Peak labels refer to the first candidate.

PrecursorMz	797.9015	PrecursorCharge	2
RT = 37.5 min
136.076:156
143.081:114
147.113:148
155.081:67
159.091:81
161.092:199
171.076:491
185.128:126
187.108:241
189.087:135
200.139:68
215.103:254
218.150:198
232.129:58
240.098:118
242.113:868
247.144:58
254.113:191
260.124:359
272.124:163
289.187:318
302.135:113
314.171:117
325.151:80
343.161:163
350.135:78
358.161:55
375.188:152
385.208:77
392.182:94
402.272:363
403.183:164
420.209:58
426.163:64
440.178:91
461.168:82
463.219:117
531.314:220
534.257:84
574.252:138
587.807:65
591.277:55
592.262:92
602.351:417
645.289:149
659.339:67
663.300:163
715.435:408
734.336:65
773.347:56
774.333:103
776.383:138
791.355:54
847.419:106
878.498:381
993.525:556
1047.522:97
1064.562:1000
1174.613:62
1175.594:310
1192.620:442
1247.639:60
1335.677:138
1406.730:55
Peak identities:
147.113,y1+
218.150,y2+
289.187,y3+
402.272,y4+
531.314,y5+
602.351,y6+
715.435,y7+
878.498,y8+
993.525,y9+
1064.562,y10+
1192.620,y11+
1335.677,y12+
189.087,b2+
260.124,b3+
403.183,b4+
200.139,y2-H2O+
1174.613,y11-H2O+
1175.594,y11-NH3+
587.807,y11-H2O++
659.339,y12-H2O++
171.076,b2-H2O+
242.113,b3-H2O+
161.092,a2+
232.129,a3+
375.188,a4+
143.081,int(AA)
185.128,int(LA)
187.108,int(AE[Methyl]-CO)
215.103,int(AE[Methyl])
254.113,int(E[Methyl]Q-H2O)
272.124,int(E[Methyl]Q)
302.135,int(SAE[Methyl])
314.171,int(LAE)
325.151,int(AE[Methyl]Q-H2O)
343.161,int(AE[Methyl]Q)
350.135,int(ADY)
385.208,int(AELA)
392.182,int(DYL)
463.219,int(ADYL)
136.076,Imm-Y
Sequence: TSAE[Methyl]QADYLAELAAK, probable, 90%
PTMs: methylation on E4
Theoretical neutral mass: 1593.7886 Da
Cleavages seen: 13 of 14
Protein match: Enolase (eno, A5FN12)
Location: 268-282
Organism: Flavobacterium johnsoniae
Measured neutral mass: 1593.788 Da

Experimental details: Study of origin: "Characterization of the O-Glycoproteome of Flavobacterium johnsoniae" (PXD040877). The biological source of the sample is Flavobacterium johnsoniae UW101. Experimental condition: strain: UW101; extract: SDS-PAGE gel bands, trypsin digest. Enzyme used for proteolysis: trypsin. Data acquired on Orbitrap Fusion Lumos.